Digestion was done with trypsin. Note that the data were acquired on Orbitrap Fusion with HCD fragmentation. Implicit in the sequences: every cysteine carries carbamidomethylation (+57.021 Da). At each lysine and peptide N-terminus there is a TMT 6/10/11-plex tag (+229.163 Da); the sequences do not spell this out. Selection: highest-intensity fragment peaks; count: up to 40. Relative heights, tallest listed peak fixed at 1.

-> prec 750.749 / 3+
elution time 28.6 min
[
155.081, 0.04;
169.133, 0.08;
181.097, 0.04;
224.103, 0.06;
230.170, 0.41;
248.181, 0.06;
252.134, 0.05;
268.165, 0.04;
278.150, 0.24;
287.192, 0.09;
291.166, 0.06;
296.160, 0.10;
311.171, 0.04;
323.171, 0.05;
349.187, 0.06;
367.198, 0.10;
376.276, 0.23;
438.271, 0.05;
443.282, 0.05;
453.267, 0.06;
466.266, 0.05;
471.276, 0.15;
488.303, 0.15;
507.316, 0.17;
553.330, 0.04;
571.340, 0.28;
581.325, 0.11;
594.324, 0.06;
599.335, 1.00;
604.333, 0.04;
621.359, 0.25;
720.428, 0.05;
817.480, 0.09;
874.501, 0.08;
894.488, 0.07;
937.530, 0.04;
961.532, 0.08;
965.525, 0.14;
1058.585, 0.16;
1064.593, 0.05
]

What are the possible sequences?
GPSQPPTAVQPSGPVNMK (99%)

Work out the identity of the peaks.
ion	m/z
b_4	599.335
cleaved tag	230.170
a_4	571.340
y_3	621.359
internal PPT-H2O	278.150
y_1	376.276
y_2	507.316
y_8	1058.585
b_3	471.276
b_8	965.525
b_4-H2O	581.325
internal PPTA	367.198
internal PPT	296.160
y_5	817.480
b_1	287.192
y_6	874.501
y_7	961.532
b_7	894.488
b_3-H2O	453.267
internal PPTAVQ	594.324
internal QPP	323.171
a_3	443.282
b_9	1064.593
internal PPTAV	466.266
y_4	720.428
y_3-NH3	604.333
internal GP	155.081
internal PVN	311.171
a_8	937.530

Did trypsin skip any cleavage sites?
Zero missed sites.

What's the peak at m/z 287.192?
m/z 287.192 is b_1: the first residue (G), charge 1+.

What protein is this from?
A-kinase anchor protein 2 (Akap2, Q5U301), residues 665 to 682; the same sequence is also encoded elsewhere (other genes: 2).